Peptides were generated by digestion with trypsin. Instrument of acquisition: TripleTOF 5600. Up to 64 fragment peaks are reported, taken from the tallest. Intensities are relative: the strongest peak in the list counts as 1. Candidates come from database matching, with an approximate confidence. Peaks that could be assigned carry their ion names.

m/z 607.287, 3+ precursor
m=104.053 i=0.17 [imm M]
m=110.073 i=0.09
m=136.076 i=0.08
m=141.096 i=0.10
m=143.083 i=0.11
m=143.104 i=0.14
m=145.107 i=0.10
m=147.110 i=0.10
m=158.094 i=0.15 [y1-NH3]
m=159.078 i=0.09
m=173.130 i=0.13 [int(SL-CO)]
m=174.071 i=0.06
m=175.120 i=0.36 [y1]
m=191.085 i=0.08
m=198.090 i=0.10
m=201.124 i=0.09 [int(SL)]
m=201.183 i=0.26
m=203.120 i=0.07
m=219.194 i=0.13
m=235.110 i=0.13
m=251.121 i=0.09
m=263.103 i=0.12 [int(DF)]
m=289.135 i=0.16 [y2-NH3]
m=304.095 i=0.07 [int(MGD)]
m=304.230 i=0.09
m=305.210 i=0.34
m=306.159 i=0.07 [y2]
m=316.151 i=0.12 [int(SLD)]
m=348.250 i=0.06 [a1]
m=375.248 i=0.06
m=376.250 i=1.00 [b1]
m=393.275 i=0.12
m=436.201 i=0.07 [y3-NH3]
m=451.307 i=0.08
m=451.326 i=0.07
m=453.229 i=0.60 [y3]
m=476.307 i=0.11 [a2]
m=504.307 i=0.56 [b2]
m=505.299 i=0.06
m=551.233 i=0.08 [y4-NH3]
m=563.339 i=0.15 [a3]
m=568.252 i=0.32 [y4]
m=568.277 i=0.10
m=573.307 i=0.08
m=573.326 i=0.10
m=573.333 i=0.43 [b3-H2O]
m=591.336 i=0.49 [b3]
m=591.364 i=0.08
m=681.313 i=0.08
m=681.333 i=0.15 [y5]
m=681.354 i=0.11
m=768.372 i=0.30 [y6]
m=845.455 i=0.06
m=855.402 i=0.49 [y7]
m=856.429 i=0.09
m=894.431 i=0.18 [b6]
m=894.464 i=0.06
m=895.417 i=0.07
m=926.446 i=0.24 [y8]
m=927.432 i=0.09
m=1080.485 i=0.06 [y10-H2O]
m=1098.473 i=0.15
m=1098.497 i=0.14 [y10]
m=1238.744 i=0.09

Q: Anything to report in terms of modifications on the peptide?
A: Yes: an iTRAQ 8-plex tag on the N-terminus.

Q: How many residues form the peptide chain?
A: 14 amino acid residues.

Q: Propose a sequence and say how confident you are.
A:
* (itraq8)-AQSMGDASSLDFMR 99%

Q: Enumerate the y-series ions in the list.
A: y1, y2, y3, y4, y5, y6, y7, y8 and y10.